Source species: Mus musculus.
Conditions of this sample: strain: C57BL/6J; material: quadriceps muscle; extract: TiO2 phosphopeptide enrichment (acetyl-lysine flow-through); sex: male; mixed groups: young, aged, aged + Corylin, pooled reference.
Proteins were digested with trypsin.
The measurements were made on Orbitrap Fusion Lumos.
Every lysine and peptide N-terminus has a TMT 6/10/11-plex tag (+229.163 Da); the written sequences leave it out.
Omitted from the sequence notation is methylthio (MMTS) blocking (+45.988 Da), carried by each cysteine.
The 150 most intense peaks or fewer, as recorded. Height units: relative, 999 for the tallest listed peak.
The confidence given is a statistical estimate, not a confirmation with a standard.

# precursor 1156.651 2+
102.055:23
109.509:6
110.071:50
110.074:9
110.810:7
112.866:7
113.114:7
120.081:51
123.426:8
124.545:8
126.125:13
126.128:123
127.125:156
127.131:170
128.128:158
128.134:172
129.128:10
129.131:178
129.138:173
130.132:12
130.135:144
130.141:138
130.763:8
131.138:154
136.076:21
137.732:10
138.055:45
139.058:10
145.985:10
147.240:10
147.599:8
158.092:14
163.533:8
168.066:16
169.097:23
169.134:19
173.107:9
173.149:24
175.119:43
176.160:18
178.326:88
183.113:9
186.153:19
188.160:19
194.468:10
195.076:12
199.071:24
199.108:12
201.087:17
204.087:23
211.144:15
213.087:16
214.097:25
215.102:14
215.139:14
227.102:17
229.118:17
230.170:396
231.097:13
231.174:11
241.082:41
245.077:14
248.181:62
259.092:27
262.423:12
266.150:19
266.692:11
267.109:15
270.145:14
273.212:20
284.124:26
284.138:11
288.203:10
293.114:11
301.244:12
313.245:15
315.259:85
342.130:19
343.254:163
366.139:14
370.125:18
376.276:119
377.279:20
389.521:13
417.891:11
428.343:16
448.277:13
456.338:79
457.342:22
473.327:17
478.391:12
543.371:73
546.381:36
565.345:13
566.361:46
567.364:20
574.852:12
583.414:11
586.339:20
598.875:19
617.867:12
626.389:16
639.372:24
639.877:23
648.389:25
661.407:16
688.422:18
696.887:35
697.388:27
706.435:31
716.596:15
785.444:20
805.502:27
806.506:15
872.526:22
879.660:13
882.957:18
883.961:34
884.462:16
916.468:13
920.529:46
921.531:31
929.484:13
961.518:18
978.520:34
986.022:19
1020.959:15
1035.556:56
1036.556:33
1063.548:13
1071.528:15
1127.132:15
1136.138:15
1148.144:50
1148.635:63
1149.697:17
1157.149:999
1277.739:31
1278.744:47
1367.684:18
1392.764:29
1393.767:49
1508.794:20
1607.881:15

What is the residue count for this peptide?
Peptide length = 16 residues.

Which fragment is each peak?
230.170 cleaved tag | 129.131 reporter ion | 129.138 reporter ion | 128.134 reporter ion | 127.131 reporter ion | 343.254 b1 | 128.128 reporter ion | 127.125 reporter ion | 131.138 reporter ion | 130.135 reporter ion | 130.141 reporter ion | 126.128 reporter ion | 376.276 y1 | 315.259 a1 | 456.338 b2 | 543.371 b3 | 1148.635 p-NH3 2+ iso1 | 1035.556 b7 | 120.081 imm(F) | 1148.144 p-NH3 2+ | 1393.767 y10 iso1 | 1278.744 y9 iso1 | 920.529 b6 | 546.381 y3 | 696.887 y10 2+ | 883.961 b13 2+ | 1036.556 b7 iso1 | 1277.739 y9 | 706.435 b4 | 921.531 b6 iso1 | 1392.764 y10 | 697.388 y10 2+ iso1 | 805.502 b5 | 639.372 y9 2+ | 639.877 y9 2+ iso1 | 102.055 imm(E) | 457.342 b2 iso1 | 136.076 imm(Y) | 377.279 y1 iso1 | 688.422 b4-H2O | 884.462 b13 2+ iso1 | 428.343 a2 | 661.407 y4 | 806.506 b5 iso1 | 126.125 reporter ion | 574.852 y8 2+ | 130.132 reporter ion | 231.174 cleaved tag iso1 | 129.128 reporter ion

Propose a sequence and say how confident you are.
LLSYVDDEAFIRDVAK
Estimated confidence: 0.99

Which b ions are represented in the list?
b1, b2, b3, b4, b5, b6, b7 and b13.

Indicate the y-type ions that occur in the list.
y1, y3, y4, y8, y9 and y10.

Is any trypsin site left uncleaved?
1, namely after R12.

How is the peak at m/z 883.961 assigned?
m/z 883.961 is b13 2+: the first 13 residues (LLSYVDDEAFIRD), charge 2+.